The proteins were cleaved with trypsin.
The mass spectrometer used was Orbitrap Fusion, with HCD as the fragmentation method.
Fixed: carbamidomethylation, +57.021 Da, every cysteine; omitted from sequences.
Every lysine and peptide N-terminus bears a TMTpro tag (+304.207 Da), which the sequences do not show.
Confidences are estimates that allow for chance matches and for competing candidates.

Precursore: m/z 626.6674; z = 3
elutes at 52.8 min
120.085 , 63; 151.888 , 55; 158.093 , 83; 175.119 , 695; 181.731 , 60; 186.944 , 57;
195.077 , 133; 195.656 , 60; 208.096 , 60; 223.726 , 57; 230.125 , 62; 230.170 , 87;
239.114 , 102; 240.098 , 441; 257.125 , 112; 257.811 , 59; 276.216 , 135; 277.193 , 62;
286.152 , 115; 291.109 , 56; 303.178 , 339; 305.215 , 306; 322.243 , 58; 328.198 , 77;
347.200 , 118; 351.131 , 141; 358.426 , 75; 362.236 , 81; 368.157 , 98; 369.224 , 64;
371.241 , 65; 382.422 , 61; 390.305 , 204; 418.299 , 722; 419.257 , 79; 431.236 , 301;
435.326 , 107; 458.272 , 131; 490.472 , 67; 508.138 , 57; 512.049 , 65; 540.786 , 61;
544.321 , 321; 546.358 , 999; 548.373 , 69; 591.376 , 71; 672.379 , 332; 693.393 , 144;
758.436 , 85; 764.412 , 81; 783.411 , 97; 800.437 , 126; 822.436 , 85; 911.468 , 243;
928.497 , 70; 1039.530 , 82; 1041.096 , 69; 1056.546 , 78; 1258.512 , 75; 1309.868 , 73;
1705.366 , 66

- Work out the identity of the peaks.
  - 175.12: y1
- 303.18: y2
- 431.24: y3
- 544.32: y4
- 672.38: y5
- 800.44: y6
- 928.50: y7
- 1056.55: y8
- 418.30: b1
- 546.36: b2
- 693.39: b3
- 822.44: b4
- 158.09: y1-NH3
- 286.15: y2-NH3
- 783.41: y6-NH3
- 911.47: y7-NH3
- 1039.53: y8-NH3
- 758.44: b4-CH4SO
- 390.31: a1
- 257.13: int QQ
- 305.22: intact tag

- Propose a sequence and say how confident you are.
  1. LQM[+15.9949]EQQQQLQQR (near certain)